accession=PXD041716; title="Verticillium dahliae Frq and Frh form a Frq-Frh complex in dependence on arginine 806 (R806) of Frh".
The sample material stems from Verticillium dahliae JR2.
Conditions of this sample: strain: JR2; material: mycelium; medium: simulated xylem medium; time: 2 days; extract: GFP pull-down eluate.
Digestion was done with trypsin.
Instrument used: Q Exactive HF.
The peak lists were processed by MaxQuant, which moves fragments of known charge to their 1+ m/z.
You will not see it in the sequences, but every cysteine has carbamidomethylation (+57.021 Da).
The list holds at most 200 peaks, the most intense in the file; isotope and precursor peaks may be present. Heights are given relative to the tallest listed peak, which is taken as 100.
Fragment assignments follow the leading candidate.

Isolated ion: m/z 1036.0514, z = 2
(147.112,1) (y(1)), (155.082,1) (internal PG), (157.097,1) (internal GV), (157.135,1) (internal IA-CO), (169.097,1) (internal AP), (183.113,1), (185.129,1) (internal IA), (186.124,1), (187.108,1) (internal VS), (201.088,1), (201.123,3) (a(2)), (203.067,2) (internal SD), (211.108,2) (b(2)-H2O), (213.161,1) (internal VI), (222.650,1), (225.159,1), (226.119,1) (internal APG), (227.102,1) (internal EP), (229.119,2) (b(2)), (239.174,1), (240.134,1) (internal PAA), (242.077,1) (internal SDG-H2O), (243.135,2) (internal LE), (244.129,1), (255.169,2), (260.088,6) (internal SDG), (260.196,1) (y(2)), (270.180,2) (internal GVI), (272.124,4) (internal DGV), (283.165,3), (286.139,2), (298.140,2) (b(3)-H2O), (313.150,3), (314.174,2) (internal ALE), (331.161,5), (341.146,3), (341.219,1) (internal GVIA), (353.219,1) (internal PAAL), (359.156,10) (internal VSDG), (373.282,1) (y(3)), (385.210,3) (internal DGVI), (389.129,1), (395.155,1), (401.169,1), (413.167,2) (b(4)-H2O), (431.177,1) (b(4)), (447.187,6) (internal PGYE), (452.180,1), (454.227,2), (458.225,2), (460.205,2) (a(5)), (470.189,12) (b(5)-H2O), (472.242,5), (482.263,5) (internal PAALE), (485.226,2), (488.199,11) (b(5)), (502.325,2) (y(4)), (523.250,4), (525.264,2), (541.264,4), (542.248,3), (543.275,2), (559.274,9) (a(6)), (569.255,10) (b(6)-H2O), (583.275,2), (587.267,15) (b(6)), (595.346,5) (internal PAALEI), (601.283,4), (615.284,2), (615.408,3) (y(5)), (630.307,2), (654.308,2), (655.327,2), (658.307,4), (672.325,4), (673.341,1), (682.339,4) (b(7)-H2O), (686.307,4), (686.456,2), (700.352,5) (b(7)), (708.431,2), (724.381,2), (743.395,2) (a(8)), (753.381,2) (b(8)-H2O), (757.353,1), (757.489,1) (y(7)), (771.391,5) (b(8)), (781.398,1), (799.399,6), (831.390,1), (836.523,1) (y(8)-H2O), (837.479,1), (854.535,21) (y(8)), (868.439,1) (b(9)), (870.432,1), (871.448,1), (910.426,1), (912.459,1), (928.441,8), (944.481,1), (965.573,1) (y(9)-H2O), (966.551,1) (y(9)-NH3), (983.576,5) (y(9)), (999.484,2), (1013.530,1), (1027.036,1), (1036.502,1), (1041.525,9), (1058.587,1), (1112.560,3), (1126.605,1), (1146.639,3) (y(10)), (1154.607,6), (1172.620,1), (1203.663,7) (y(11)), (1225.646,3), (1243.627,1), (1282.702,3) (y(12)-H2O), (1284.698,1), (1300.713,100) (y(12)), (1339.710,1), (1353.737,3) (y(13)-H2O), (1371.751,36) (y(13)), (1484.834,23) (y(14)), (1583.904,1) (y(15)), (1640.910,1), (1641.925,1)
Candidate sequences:
#1 EVSDGVIAPGYEPAALEILK (0.99)
Precursor mass error: -0.1 ppm; Intensity explained: 73%; Cleavages seen: 16 of 19; Taxon: Verticillium dahliae; Neutral mass: 2070.088 Da